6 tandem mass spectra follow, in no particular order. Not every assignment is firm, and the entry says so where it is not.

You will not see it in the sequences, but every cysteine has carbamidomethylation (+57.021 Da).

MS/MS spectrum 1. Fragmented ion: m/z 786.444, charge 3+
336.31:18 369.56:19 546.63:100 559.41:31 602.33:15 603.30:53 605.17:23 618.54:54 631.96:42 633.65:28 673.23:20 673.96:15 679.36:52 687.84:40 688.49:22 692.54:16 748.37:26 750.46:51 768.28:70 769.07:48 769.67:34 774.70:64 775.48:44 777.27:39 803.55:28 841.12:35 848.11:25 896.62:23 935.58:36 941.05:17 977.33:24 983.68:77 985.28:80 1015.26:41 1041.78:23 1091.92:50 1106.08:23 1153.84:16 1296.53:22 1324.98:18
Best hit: none found

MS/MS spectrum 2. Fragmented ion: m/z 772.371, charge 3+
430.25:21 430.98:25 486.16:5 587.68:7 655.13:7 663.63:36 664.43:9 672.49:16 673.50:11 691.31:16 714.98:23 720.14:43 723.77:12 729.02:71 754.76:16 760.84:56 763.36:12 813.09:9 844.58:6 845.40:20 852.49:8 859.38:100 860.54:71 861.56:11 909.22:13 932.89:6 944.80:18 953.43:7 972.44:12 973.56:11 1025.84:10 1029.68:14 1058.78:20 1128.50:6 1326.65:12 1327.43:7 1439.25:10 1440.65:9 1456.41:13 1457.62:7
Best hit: QAEVANQETKEDLPAENGE(me)TK
Conf.: 20%
Lower-ranked matches: QAEVANQETKEDLPAE(me)NGETK 20%; something else 60%
Localization is not certain.
Peak assignments for the leading candidate: 430.25 y8^2 or y4-H2O, 486.16 b9^2, 672.49 b12^2, 691.31 y6, 720.14 b13-H2O^2, 723.77 y13^2 or y20-H2O^3, 729.02 b13^2, 813.09 b15^2, 859.38 y8, 860.54 y8 M+1, 909.22 y16^2, 944.80 y17^2, 953.43 b9-H2O, 972.44 y9, 1025.84 b19-H2O^2 or b19-NH3^2, 1058.78 y19^2, 1326.65 y12-H2O or b12-NH3, 1456.41 b13

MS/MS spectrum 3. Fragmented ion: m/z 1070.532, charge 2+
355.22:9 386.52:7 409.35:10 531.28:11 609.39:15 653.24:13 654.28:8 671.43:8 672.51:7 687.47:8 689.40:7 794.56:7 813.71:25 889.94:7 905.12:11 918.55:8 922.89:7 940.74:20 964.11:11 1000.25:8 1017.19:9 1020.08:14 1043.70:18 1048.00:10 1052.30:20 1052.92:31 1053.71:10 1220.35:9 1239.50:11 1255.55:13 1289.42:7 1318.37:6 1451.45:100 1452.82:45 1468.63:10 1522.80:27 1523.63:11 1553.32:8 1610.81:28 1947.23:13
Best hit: TISQTSAPVW(diox)DESASFLIR
Conf.: 30%
Lower-ranked matches: something else 70%
Peak assignments: 531.28 b5, 671.43 b7-H2O, 1020.08 y18^2, 1255.55 y10, 1451.45 y12, 1522.80 y13, 1523.63 y13 M+1

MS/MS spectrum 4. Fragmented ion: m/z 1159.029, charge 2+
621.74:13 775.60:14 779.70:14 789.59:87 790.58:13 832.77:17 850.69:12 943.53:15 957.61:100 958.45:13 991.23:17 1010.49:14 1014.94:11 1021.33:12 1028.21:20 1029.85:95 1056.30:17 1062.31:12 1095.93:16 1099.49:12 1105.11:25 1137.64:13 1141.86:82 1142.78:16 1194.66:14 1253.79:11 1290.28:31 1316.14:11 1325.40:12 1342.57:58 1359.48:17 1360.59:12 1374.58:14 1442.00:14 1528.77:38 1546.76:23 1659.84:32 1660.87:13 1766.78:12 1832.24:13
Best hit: STAPETAIECTQAPAPASE(me)DEK
Conf.: 15%
Lower-ranked matches: STAPETAIECTQAPAPASEDE(me)K 15%; STAPETAIECTQAPAPASED(me)EK 5%; something else 65%
Localization is not certain.
Peak assignments for the leading candidate: 789.59 y7, 790.58 y7 M+1, 957.61 y9, 958.45 y9 M+1, 1010.49 y10-H2O, 1029.85 y19^2, 1056.30 y20-H2O^2, 1342.57 b13-H2O, 1528.77 b15, 1546.76 y14, 1659.84 y15, 1660.87 y15 M+1, 1766.78 b18-NH3

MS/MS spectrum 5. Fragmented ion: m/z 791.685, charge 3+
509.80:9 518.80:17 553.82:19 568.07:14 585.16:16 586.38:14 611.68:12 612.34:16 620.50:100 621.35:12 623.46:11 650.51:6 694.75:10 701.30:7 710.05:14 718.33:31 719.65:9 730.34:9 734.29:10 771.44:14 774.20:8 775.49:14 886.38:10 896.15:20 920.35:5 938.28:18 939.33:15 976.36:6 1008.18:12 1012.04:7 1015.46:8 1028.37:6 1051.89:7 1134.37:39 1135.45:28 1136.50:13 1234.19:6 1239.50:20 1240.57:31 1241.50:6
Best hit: RM(ox)EDEGGFPVPQENGQ(deam)PESPR
Conf.: 50%
Lower-ranked matches: RM(ox)EDEGGFPVPQEN(deam)GQPESPR 30%; something else 20%
Localization is not certain.
Peak assignments for the leading candidate: 568.07 b10^2 or y5-NH3, 585.16 y5, 620.50 y11^2, 718.33 y13^2, 734.29 b6, 771.44 y7, 774.20 b7-NH3, 920.35 b8-H2O, 938.28 b8, 1008.18 b18^2, 1051.89 b19^2, 1134.37 b10, 1135.45 b10 M+1, 1239.50 y11

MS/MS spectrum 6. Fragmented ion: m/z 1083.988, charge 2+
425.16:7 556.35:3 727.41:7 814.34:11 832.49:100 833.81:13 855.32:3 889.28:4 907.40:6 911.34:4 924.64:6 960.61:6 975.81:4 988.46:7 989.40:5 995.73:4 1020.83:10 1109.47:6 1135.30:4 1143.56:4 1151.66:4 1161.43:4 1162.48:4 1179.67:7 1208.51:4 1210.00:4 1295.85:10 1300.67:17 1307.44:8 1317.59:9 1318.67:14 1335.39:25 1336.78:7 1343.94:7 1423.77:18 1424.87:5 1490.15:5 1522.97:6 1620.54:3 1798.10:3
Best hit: AENNSEVGASGYGVPGPTW(kyn)DR
Conf.: 35%
Lower-ranked matches: something else 65%
Peak assignments: 727.41 b7-NH3, 814.34 y7-H2O, 832.49 y7, 855.32 b9-NH3, 1161.43 b12-H2O, 1162.48 b12-NH3, 1179.67 b12, 1295.85 y12, 1317.59 b14-H2O, 1318.67 b14-NH3, 1423.77 y14, 1424.87 y14 M+1, 1522.97 y15

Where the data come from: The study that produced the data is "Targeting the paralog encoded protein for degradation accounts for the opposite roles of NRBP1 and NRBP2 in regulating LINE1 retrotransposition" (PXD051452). The sample originates from Homo sapiens. The sample was digested using trypsin. Fragment tolerance: 0.5 m/z.